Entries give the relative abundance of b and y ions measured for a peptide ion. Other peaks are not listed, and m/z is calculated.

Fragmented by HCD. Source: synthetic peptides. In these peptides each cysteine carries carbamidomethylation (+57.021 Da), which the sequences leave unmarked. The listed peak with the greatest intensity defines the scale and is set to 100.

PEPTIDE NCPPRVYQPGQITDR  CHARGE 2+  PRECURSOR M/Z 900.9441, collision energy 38
175.1190 ... 100% <y1>
275.0808 ... 31% <b2>
290.1459 ... 9% <y2>
372.1336 ... 9% <b3>
391.1936 ... 9% <y3>
504.2776 ... 3% <y4>
625.2875 ... 6% <b5>
689.3577 ... 6% <y6>
715.3810 ... 7% <y12++>
763.9073 ... 17% <y13++>
786.4105 ... 41% <y7>
887.4193 ... 3% <b7>
914.4690 ... 9% <y8>
1015.4778 ... 20% <b8>
1077.5323 ... 18% <y9>
1169.5520 ... 7% <b10>
1176.6007 ... 17% <y10>
1297.6106 ... 3% <b11>
1511.7423 ... 3% <b13>
1626.7693 ... 6% <b14>

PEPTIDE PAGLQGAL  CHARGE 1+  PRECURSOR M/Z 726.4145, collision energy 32
132.1019 ... 7% <y1>
169.0972 ... 21% <b2>
203.1390 ... 6% <y2>
226.1186 ... 100% <b3>
260.1605 ... 3% <y3>
339.2027 ... 83% <b4>
388.2191 ... 33% <y4>
467.2613 ... 86% <b5>
501.3031 ... 4% <y5>
524.2827 ... 18% <b6>
558.3246 ... 4% <y6>
595.3198 ... 38% <b7>
629.3617 ... 6% <y7>

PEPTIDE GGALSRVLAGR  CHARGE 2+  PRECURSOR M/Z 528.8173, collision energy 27
175.1190 ... 100% <y1>
186.0873 ... 60% <b3>
232.1404 ... 48% <y2>
299.1714 ... 36% <b4>
303.1775 ... 62% <y3>
379.7352 ... 10% <y7++>
386.2034 ... 12% <b5>
416.2616 ... 49% <y4>
436.2773 ... 19% <y8++>
471.7958 ... 10% <y9++>
515.3300 ... 85% <y5>
542.3045 ... 40% <b6>
641.3729 ... 16% <b7>
754.4570 ... 48% <b8>
825.4941 ... 49% <b9>
882.5156 ... 91% <b10>

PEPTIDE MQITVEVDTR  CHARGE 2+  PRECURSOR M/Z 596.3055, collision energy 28
175.1190 ... 11% <y1>
260.1064 ... 99% <b2>
276.1666 ... 26% <y2>
373.1904 ... 18% <b3>
391.1936 ... 6% <y3>
410.2140 ... 1% <y7++>
466.7560 ... 2% <y8++>
474.2381 ... 6% <b4>
490.2620 ... 8% <y4>
530.7853 ... 3% <y9++>
573.3065 ... 2% <b5>
619.3046 ... 30% <y5>
718.3730 ... 26% <y6>
801.4175 ... 1% <b7>
819.4207 ... 88% <y7>
916.4445 ... 2% <b8>
932.5048 ... 100% <y8>
1060.5634 ... 4% <y9>

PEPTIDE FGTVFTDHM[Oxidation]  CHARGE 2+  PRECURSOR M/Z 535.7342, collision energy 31
166.0532 ... 30% <y1>
205.0972 ... 32% <b2>
303.1122 ... 24% <y2>
306.1448 ... 36% <b3>
333.6312 ... 4% <y5++>
383.1654 ... 3% <y6++>
405.2133 ... 3% <b4>
418.1391 ... 12% <y3>
433.6893 ... 1% <y7++>
519.1868 ... 33% <y4>
666.2552 ... 100% <y5>
765.3236 ... 26% <y6>
866.3713 ... 13% <y7>
923.3928 ... 18% <y8>

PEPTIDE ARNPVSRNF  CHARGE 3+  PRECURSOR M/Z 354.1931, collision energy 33
166.0863 ... 2% <y1>
228.1455 ... 14% <b2>
280.1292 ... 3% <y2>
342.1884 ... 100% <b3>
436.2303 ... 2% <y3>
439.2412 ... 3% <b4>
523.2623 ... 68% <y4>
622.3307 ... 4% <y5>

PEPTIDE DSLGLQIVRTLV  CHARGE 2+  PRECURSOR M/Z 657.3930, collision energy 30
118.0863 ... 4% <y1>
203.0663 ... 17% <b2>
231.1703 ... 5% <y2>
316.1503 ... 13% <b3>
332.2180 ... 2% <y3>
373.1718 ... 54% <b4>
414.7687 ... 2% <y7++>
471.3108 ... 2% <y8++>
486.2558 ... 18% <b5>
488.3191 ... 44% <y4>
491.7876 ... 13% <b9++>
542.3115 ... 5% <b10++>
556.3635 ... 2% <y10++>
587.3875 ... 54% <y5>
614.3144 ... 11% <b6>
700.4716 ... 63% <y6>
727.3985 ... 8% <b7>
826.4669 ... 5% <b8>
828.5302 ... 100% <y7>
941.6143 ... 24% <y8>
982.5680 ... 13% <b9>
998.6357 ... 70% <y9>
1083.6157 ... 20% <b10>
1111.7197 ... 3% <y10>
1196.6997 ... 4% <b11>

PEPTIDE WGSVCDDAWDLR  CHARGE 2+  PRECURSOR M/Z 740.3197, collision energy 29
175.1190 ... 37% <y1>
244.1080 ... 21% <b2>
288.2030 ... 76% <y2>
331.1401 ... 35% <b3>
403.2299 ... 16% <y3>
525.7191 ... 12% <y8++>
589.3093 ... 19% <y4>
660.3464 ... 28% <y5>
775.3734 ... 34% <y6>
890.4003 ... 37% <y7>
1050.4309 ... 100% <y8>
1149.4994 ... 30% <y9>
1236.5314 ... 34% <y10>
1293.5529 ... 45% <y11>

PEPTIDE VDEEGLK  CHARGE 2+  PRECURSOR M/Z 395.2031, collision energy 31
147.1128 ... 20% <y1>
215.1026 ... 13% <b2>
260.1969 ... 9% <y2>
317.2183 ... 28% <y3>
446.2609 ... 18% <y4>
575.3035 ... 31% <y5>
690.3304 ... 100% <y6>

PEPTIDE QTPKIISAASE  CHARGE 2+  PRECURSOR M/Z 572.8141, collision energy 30
148.0604 ... 41% <y1>
230.1135 ... 26% <b2>
235.0925 ... 100% <y2>
306.1296 ... 9% <y3>
377.1667 ... 3% <y4>
384.7343 ... 1% <b7++>
420.2529 ... 2% <b8++>
455.2613 ... 3% <b4>
455.7715 ... 2% <b9++>
458.2609 ... 4% <y9++>
464.1987 ... 6% <y5>
499.2875 ... 2% <b10++>
568.3453 ... 5% <b5>
577.2828 ... 4% <y6>
681.4294 ... 36% <b6>
768.4614 ... 14% <b7>
839.4985 ... 5% <b8>
910.5356 ... 14% <b9>
915.5146 ... 33% <y9>
997.5677 ... 3% <b10>

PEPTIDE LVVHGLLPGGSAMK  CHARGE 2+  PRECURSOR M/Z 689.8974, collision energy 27
147.1128 ... 7% <y1>
213.1598 ... 19% <b2>
278.1533 ... 6% <y2>
312.2282 ... 2% <b3>
449.2871 ... 19% <b4>
506.3085 ... 9% <b5>
534.2869 ... 100% <y11++>
583.8212 ... 52% <y12++>
619.3926 ... 15% <b6>
633.3553 ... 5% <y13++>
647.3181 ... 48% <y7>
732.4767 ... 24% <b7>
760.4022 ... 19% <y8>
873.4863 ... 13% <y9>
930.5077 ... 63% <y10>
1030.6044 ... 2% <b11>
1067.5667 ... 20% <y11>
1101.6415 ... 6% <b12>
1166.6350 ... 7% <y12>
1232.6820 ... 6% <b13>

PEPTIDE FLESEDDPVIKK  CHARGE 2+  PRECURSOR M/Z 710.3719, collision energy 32
147.1128 ... 12% <y1>
261.1598 ... 86% <b2>
275.2078 ... 37% <y2>
388.2918 ... 21% <y3>
390.2024 ... 16% <b3>
472.2584 ... 1% <y8++>
477.2344 ... 4% <b4>
487.3603 ... 2% <y4>
515.7744 ... 9% <y9++>
580.2957 ... 11% <y10++>
584.4130 ... 100% <y5>
636.8377 ... 11% <y11++>
699.4399 ... 15% <y6>
721.3039 ... 2% <b6>
814.4669 ... 15% <y7>
836.3309 ... 4% <b7>
943.5095 ... 11% <y8>
1030.5415 ... 46% <y9>
1032.4520 ... 3% <b9>
1159.5841 ... 51% <y10>
1272.6682 ... 4% <y11>

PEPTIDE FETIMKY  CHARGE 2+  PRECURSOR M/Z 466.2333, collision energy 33
182.0812 ... 39% <y1>
277.1183 ... 76% <b2>
310.1761 ... 100% <y2>
378.1660 ... 21% <b3>
441.2166 ... 68% <y3>
554.3007 ... 13% <y4>
655.3484 ... 60% <y5>
784.3909 ... 24% <y6>

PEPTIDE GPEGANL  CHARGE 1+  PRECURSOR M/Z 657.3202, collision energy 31
155.0815 ... 55% <b2>
246.1448 ... 42% <y2>
284.1241 ... 100% <b3>
341.1456 ... 34% <b4>
412.1827 ... 65% <b5>
526.2256 ... 27% <b6>